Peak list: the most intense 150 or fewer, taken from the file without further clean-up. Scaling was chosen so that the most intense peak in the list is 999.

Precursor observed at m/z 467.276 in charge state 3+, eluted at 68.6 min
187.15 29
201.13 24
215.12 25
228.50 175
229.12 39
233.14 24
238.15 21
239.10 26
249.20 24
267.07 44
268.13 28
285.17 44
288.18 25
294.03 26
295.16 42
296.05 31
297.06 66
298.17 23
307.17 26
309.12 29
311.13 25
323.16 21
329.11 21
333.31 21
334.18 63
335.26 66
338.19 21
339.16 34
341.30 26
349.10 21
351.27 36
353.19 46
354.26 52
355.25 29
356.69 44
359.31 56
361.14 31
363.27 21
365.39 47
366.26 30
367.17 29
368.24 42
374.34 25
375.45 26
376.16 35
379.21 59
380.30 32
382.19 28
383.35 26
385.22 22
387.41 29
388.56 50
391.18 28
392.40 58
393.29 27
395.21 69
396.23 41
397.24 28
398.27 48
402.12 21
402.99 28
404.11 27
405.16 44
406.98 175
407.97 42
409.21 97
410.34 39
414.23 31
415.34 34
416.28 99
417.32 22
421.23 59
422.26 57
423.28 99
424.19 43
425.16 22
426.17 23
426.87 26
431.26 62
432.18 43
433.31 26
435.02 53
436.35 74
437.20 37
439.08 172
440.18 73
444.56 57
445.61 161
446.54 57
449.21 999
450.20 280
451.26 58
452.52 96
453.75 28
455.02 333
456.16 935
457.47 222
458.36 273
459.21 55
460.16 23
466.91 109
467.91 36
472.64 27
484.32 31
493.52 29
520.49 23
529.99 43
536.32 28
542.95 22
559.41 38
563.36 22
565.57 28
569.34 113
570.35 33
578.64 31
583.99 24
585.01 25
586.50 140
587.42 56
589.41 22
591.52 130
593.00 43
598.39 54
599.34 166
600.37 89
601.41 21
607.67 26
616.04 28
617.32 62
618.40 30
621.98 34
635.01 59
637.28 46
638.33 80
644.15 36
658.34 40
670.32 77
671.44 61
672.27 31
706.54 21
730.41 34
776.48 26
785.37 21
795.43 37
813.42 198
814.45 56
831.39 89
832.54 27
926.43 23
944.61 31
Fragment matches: 288.18 y2, 456.16 y4, 228.50 y4^2, 569.34 y5, 670.32 y6, 201.13 b2, 617.32 b6, 730.41 b7, 831.39 b8, 416.28 b8^2, 439.08 y4-NH3, 591.52 y11-H2O^2, 599.34 b6-H2O, 813.42 b8-H2O, 570.35 y5 isotope, 618.40 b6 isotope, 814.45 b8-H2O isotope, 832.54 b8 isotope
Best match: ISTLN[+0.9840]SLTLPALR (confidence 98%)
Chemical formula: C62H110N16O20
Calculated monoisotopic mass: 1398.8082 Da
Explained intensity: 25%
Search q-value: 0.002
Measured neutral mass: 1398.806 Da

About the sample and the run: The proteins were cleaved with trypsin. MS2 spectra: CID, acquired on LTQ Orbitrap Velos. Fragment m/z values are accurate only to about 0.5.